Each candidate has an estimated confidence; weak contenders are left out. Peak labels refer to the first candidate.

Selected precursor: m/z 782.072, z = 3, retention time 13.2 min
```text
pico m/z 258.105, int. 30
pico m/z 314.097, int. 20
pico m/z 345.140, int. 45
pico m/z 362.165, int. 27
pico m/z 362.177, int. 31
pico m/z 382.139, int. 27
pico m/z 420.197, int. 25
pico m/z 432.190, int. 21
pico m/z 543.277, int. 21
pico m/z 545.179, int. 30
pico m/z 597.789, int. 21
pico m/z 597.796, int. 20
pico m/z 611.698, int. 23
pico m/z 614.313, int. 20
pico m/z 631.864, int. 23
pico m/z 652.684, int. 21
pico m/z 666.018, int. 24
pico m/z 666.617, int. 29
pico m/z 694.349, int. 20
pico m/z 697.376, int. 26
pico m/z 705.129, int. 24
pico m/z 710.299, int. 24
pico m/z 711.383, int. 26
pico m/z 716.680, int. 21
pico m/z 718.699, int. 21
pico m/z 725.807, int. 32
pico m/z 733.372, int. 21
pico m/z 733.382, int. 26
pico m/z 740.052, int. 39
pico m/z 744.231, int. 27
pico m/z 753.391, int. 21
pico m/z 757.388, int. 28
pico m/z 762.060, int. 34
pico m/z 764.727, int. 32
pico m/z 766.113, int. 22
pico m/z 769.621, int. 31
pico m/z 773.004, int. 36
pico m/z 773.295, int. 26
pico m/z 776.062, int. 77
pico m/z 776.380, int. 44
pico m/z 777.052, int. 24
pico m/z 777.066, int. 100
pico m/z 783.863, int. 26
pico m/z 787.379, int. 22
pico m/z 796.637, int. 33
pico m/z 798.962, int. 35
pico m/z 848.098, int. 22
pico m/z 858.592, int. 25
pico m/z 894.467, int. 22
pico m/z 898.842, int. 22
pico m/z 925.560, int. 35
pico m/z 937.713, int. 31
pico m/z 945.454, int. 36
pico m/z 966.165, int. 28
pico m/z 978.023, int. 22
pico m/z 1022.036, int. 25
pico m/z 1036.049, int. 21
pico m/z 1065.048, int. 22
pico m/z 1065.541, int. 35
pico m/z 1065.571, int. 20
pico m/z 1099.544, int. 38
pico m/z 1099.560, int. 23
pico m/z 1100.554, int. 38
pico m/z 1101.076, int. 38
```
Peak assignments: y2-NH3 = 258.105, y3-NH3 = 345.140, y3 = 362.165, b11++ = 597.789, y6 = 694.349, precursor-H2O+++ = 776.062, y8 = 894.467, y17++ = 978.023, y19++ = 1065.048, y19++ isotope = 1065.541, b20++ = 1099.560
Best hit: SQSSQLKSYGQQKSLKGFSQQ, fairly confident
Modifications: none
Formula: C100H162N30O35
Calculated mass: 2343.1819 Da
Intensity explained: 18%
Bonds covered: 7 of 20
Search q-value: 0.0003
Protein match: Svs2 protein (Semg1, Q3B802)
Residues: 259-279
Organism: Mus musculus

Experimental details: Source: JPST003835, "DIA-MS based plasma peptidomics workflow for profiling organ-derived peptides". Taxonomy: Mus musculus. Recorded for this sample: material: muscle; extract: endogenous peptide extract. A protease was not used on the sample before the peptides were measured. Recorded on timsTOF HT.